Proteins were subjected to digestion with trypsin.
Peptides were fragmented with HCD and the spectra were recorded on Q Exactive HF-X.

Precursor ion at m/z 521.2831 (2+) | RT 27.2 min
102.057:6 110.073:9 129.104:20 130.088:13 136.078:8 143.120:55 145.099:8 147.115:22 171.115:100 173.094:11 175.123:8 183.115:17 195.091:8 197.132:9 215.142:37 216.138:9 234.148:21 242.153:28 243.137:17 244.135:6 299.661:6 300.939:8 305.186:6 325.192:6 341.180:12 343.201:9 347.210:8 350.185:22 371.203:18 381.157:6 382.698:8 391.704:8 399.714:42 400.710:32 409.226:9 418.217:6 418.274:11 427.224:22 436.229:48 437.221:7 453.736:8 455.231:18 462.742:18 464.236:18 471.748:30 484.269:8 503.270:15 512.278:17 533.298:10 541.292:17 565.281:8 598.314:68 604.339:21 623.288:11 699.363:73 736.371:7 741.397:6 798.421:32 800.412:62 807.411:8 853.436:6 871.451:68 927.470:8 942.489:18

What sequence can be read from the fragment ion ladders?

Charge 2+ and m/z 521.2831 put the neutral mass of the precursor at 1040.552 Da.

From a start of water plus a proton (19.018), the y ions read from the C-terminal end:
y1 175.123: +156.105 = R
y3 347.210: +172.087 = a gap, perhaps A + T
y4 484.269: +137.059 = H
y5 541.292: +57.023 = G
y6 598.314: +57.022 = G
y7 699.363: +101.049 = T
y8 800.412: +101.049 = T
y9 871.451: +71.039 = A
y10 942.489: +71.038 = A
Remaining mass between the last y ion and MH+: 99.07 = V

The b-ion series, read from the N-terminus, with a start of 1.007 (one proton):
b2 171.115: +170.108 = a gap, perhaps A + V, or G + L/I
b3 242.153: +71.038 = A
b4 343.201: +101.048 = T

These steps get as far as VAATTGGH[172.087 Da]R, leaving the gaps open.

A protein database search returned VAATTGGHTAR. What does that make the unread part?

Gap 172.087 -> TA (172.085)
The whole peptide comes to 1040.536 Da, against 1040.552 measured.

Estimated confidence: high, 99%
Peak labels: 175.123 y1 | 347.210 y3 | 484.269 y4 | 541.292 y5 | 598.314 y6 | 299.661 y6²⁺ | 699.363 y7 | 350.185 y7²⁺ | 800.412 y8 | 400.710 y8²⁺ | 871.451 y9 | 436.229 y9²⁺ | 942.489 y10 | 471.748 y10²⁺ | 171.115 b2 | 242.153 b3 | 343.201 b4 | 341.180 y7-H2O²⁺ | 391.704 y8-H2O²⁺ | 853.436 y9-H2O | 427.224 y9-H2O²⁺ | 462.742 y10-H2O²⁺ | 325.192 b4-H2O | 143.120 a2 | 512.278 parent-H2O²⁺ | 145.099 int AT-CO | 173.094 int AT | 195.091 int GH | 244.135 int AAT | 110.073 immonium H